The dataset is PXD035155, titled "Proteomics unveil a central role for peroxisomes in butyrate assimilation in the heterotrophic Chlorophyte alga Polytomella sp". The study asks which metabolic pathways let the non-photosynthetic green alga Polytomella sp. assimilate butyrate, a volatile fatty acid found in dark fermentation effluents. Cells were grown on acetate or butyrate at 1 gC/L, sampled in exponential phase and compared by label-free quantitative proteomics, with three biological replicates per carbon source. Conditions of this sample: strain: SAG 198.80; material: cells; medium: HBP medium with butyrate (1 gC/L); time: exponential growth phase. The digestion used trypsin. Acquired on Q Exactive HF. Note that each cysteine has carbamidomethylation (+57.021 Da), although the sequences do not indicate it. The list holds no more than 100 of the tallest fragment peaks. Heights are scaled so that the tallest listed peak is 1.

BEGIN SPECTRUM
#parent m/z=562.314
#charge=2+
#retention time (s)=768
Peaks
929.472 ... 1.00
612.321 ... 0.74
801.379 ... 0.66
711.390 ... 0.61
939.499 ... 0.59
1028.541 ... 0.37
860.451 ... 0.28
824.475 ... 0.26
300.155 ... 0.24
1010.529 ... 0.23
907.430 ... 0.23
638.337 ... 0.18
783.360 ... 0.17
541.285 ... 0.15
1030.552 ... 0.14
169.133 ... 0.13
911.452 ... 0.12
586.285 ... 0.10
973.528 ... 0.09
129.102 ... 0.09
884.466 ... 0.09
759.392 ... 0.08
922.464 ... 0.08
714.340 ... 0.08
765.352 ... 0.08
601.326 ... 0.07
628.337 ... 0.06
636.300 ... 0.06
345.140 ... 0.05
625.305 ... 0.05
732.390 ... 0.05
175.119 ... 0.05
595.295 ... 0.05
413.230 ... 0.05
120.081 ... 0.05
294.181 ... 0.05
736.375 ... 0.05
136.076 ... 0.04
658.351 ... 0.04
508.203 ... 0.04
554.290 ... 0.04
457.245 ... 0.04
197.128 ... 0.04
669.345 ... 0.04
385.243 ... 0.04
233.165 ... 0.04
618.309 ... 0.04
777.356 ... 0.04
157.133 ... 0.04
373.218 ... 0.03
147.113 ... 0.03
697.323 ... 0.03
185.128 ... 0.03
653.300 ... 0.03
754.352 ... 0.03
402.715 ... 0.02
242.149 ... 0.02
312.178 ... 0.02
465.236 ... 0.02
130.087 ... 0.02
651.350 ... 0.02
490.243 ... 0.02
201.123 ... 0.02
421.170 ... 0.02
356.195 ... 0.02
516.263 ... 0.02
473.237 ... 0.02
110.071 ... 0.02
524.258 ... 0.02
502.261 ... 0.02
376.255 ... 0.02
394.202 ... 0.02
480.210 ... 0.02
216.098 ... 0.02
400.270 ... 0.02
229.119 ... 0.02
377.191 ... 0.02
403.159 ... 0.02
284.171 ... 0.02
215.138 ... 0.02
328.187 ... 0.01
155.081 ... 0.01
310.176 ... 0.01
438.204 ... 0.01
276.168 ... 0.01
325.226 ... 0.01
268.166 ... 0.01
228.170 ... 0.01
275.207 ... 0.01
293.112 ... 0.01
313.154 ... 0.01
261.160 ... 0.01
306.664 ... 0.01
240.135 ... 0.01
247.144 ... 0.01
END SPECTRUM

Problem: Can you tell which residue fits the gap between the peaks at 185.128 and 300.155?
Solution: That is a gap of 115.027, so it matches aspartate (D) (residue mass 115.027).

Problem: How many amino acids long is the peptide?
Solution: A total of 10 residues.

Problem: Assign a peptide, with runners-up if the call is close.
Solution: {"LADLVAQTHR": "confident"}

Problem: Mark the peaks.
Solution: 175.119 y1, 312.178 y2, 413.230 y3, 541.285 y4, 612.321 y5, 306.664 y5^2, 356.195 y6^2, 824.475 y7, 939.499 y8, 1010.529 y9, 185.128 b2, 300.155 b3, 524.258 y4-NH3, 595.295 y5-NH3, 922.464 y8-NH3, 157.133 a2, 328.187 int DLV, 110.071 H immonium

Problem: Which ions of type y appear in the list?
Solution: y1, y2, y3, y4, y5, y6, y7, y8 and y9.